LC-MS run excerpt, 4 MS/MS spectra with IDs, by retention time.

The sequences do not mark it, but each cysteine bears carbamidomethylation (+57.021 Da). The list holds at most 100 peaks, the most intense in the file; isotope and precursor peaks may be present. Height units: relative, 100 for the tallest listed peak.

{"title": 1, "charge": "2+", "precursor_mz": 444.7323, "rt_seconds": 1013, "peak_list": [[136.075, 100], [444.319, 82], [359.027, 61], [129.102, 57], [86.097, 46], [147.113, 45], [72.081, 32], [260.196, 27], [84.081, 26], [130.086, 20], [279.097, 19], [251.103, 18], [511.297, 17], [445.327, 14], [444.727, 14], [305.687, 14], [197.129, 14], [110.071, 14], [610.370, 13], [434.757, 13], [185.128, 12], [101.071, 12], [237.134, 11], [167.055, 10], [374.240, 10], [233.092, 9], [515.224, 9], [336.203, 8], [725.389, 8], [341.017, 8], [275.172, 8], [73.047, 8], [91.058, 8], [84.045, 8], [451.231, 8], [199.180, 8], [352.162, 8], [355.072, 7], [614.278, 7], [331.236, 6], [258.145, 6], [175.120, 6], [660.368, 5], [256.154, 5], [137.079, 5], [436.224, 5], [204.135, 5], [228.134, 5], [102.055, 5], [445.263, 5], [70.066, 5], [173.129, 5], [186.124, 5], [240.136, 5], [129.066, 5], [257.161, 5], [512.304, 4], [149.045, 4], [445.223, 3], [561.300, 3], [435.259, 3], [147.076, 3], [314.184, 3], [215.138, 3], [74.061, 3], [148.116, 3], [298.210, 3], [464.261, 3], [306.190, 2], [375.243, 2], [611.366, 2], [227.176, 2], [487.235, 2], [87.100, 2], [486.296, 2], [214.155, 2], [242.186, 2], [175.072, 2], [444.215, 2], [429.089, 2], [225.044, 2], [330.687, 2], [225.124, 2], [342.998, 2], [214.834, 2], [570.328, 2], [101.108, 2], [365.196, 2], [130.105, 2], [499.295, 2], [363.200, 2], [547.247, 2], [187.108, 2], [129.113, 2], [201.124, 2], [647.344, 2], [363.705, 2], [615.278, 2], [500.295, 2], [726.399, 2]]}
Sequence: YDVHVQK [almost certain]
Elemental formula: C40H61N11O12 | Precursor error: -0.1 ppm | Backbone bonds with an ion: 6 of 6 | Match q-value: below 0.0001
Marked peaks:
mz,ion
72.081,imm(V)
84.045,imm(Q-NH3)
84.081,imm(K-NH3)
101.071,imm(Q)
101.108,imm(K)
110.071,imm(H)
129.102,y1-H2O
130.086,y1-NH3
130.105,y1-H2O isotope
136.075,imm(Y)
137.079,imm(Y) isotope
147.113,y1
148.116,y1 isotope
228.134,internal VQ
237.134,internal VH
251.103,a2
256.154,y4++
257.161,y2-H2O
258.145,y2-NH3
275.172,y2
279.097,b2
305.687,y5++
306.190,y5++ isotope
336.203,internal VHV
352.162,internal DVH
363.200,y6++
363.705,y6++ isotope
374.240,y3
375.243,y3 isotope
436.224,prec-NH3++
451.231,internal DVHV
464.261,internal VHVQ
511.297,y4
512.304,y4 isotope
515.224,b4
610.370,y5
725.389,y6

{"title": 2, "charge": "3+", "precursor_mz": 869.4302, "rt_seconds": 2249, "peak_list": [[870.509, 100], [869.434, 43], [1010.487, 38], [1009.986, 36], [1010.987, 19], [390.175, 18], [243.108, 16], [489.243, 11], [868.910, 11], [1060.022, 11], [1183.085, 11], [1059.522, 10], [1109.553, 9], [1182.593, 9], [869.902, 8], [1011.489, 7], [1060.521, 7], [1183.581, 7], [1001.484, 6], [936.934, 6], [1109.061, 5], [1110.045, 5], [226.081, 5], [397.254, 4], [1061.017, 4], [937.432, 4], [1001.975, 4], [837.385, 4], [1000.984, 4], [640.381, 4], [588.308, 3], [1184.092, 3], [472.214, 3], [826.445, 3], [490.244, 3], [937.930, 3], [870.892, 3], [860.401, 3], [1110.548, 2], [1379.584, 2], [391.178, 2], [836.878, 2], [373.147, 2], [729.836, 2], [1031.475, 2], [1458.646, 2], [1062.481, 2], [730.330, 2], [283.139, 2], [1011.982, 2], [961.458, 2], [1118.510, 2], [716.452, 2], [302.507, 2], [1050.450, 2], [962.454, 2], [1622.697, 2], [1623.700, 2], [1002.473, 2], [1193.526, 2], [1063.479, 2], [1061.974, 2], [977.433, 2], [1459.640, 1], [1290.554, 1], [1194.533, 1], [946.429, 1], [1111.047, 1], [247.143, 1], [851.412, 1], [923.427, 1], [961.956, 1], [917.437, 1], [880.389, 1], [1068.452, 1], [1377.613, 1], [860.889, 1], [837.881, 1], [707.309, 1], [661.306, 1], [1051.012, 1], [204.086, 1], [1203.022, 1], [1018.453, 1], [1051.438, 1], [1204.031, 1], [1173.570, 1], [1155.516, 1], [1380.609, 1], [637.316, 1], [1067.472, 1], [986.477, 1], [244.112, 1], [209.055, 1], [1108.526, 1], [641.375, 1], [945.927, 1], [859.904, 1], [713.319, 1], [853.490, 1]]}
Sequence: NQFVVPGQPGRPECVDADKDHIK [highly likely]
Elemental formula: C112H176N34O36S | Precursor error: -0.7 ppm | Backbone bonds with an ion: 8 of 22 | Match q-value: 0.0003
Marked peaks:
mz,ion
226.081,b2-NH3
243.108,b2
244.112,b2 isotope
247.143,internal FV
283.139,internal PGQ
373.147,b3-NH3
390.175,b3
391.178,b3 isotope
397.254,y3
472.214,b4-NH3
489.243,b4
490.244,b4 isotope
588.308,b5
640.381,y5
826.445,y7
859.904,y15-H2O++
860.401,y15-NH3++
869.434,prec+++
917.437,b17-H2O++
961.458,y17++
961.956,y17++ isotope
962.454,y17++ 2nd isotope
1000.984,y18-H2O++
1001.484,y18-NH3++
1009.986,y18++
1010.487,y18++ isotope
1010.987,y18++ 2nd isotope
1011.489,y18++ 3rd isotope
1051.012,y19-NH3++
1059.522,y19++
1060.022,y19++ isotope
1060.521,y19++ 2nd isotope
1061.017,y19++ 3rd isotope
1109.061,y20++
1109.553,y20++ isotope
1110.045,y20++ 2nd isotope
1110.548,y20++ 3rd isotope
1173.570,y21-H2O++
1182.593,y21++
1183.085,y21++ isotope
1183.581,y21++ 2nd isotope
1184.092,y21++ 3rd isotope

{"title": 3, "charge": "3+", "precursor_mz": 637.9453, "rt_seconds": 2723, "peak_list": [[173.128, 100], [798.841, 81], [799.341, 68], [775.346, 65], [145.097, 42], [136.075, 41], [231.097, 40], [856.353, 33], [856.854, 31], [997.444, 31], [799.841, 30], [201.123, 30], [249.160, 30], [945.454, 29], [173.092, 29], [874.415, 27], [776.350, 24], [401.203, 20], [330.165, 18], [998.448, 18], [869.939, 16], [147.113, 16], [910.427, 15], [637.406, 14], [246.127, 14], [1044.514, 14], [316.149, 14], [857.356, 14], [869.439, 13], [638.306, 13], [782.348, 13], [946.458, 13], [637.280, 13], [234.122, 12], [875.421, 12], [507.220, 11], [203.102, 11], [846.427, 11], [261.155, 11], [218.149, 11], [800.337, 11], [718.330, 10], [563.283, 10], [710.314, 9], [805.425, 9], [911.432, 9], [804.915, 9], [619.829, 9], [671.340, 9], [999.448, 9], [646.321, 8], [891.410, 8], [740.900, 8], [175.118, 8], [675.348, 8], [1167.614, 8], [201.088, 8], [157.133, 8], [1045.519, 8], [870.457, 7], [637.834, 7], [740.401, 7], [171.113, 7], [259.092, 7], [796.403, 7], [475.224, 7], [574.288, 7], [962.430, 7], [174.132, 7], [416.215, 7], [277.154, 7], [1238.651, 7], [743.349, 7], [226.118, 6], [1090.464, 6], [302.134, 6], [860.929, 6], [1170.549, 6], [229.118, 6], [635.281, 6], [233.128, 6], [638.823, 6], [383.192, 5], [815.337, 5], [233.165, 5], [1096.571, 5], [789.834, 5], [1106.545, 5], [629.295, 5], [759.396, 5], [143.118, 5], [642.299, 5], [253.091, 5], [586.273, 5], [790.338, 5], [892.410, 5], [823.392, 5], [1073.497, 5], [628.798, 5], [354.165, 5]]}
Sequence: SLDPERDEGMFQCEAK [highly likely]
Elemental formula: C78H122N22O30S2 | Precursor error: +0.1 ppm | Backbone bonds with an ion: 7 of 15 | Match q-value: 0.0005
Marked peaks:
mz,ion
147.113,y1
173.128,a2
174.132,a2 isotope
201.123,b2
218.149,y2
316.149,b3
330.165,y3-NH3
507.220,y4
635.281,y5
782.348,y6
789.834,y13-H2O++
790.338,y13-H2O++ isotope
798.841,y13++
799.341,y13++ isotope
799.841,y13++ 2nd isotope
800.337,y13++ 3rd isotope
856.353,y14++
856.854,y14++ isotope
857.356,y14++ 2nd isotope
Probably mixed in: TEVAVGGWGEGGR, 2+, precursor 637.81. Ions: y1 175.118, b2 231.097, b4 401.203, y5 475.224, y7 718.330, y8 775.346, y9 874.415, y10 945.454, y11 1044.514

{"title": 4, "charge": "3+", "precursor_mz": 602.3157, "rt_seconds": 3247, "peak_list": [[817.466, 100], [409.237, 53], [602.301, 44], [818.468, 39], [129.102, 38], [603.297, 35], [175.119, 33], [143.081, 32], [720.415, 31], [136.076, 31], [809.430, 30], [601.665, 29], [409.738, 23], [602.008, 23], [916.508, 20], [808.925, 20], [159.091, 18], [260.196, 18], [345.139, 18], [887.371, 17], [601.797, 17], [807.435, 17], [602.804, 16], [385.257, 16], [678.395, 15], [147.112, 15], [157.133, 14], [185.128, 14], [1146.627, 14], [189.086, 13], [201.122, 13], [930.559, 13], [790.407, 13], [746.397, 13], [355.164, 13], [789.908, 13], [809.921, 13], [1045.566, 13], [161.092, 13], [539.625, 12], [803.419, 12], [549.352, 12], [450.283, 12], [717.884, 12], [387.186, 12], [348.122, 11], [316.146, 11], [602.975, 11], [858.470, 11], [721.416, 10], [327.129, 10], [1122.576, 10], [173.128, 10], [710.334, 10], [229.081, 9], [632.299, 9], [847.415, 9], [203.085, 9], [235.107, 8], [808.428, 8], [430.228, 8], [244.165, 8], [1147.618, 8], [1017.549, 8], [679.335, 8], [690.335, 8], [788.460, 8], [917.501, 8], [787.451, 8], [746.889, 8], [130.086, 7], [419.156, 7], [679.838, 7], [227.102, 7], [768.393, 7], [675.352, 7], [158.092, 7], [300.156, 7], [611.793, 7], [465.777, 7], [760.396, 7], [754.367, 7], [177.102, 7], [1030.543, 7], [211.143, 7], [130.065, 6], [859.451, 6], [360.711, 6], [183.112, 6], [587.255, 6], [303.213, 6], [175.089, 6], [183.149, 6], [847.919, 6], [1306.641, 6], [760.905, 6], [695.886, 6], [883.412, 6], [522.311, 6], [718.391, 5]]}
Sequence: STPEQLYKGESPLDLK [highly likely]
Elemental formula: C80H129N19O28 | Precursor error: -0.1 ppm | Backbone bonds with an ion: 6 of 15 | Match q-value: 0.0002
Marked peaks:
mz,ion
129.102,y1-H2O
130.086,y1-NH3
136.076,imm(Y)
147.112,y1
161.092,a2
189.086,b2
260.196,y2
539.625,y14+++
695.886,y12++
760.396,y13++
808.925,y14++
809.430,y14++ isotope
859.451,y15++

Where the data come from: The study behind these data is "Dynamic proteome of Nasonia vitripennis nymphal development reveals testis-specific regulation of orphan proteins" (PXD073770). The sample comes from Nasonia vitripennis. Protein digestion was performed with trypsin. Note that the instrument was Q Exactive HF.